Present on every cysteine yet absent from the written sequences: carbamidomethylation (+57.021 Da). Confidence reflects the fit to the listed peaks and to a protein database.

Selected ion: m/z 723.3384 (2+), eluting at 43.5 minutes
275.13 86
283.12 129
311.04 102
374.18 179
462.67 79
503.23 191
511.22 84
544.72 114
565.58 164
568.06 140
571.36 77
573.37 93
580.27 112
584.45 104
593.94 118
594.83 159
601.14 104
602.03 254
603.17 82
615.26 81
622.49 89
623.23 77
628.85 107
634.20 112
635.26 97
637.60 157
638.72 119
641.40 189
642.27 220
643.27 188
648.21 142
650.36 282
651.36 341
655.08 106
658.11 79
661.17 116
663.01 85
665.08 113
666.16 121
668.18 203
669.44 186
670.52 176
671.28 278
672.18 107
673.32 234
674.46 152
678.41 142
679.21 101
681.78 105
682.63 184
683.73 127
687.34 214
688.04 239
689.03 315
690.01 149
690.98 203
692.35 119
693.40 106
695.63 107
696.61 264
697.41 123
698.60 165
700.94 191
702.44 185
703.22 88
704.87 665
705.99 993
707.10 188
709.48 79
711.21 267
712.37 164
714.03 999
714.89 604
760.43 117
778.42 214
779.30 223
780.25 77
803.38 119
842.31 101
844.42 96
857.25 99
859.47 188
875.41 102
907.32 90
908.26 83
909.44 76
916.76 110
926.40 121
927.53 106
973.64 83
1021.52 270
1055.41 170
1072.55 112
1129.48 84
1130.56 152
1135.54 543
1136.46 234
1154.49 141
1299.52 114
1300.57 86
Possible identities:
* YFNNEQFEVQK (99%)
Mods: none
Formula: C66H92N16O21
Calculated mass: 1444.6623 Da
Error: -0.0 ppm
Share of listed intensity explained: 26%
Bond coverage: 8 of 10
Order taken from the database: Y1-F2, N4-E5
Fragment matches:
y2	275.13
a2	283.12
b2	311.04
y3	374.18
y4	503.23
a4 or y8^2	511.22
y5	650.36
b5	668.18
precursor-H2O^2	714.03
y6-H2O	760.43
y6	778.42
b6-NH3	779.30
b6-NH3 M+1	780.25
b7-NH3	926.40
y8	1021.52
b8-NH3	1055.41
y9	1135.54
y9 M+1	1136.46
b9-NH3	1154.49
b10	1299.52
b10 M+1	1300.57

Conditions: For digestion, trypsin was used. Fragment ions were generated by CID. Fragment m/z values are accurate only to about 0.5.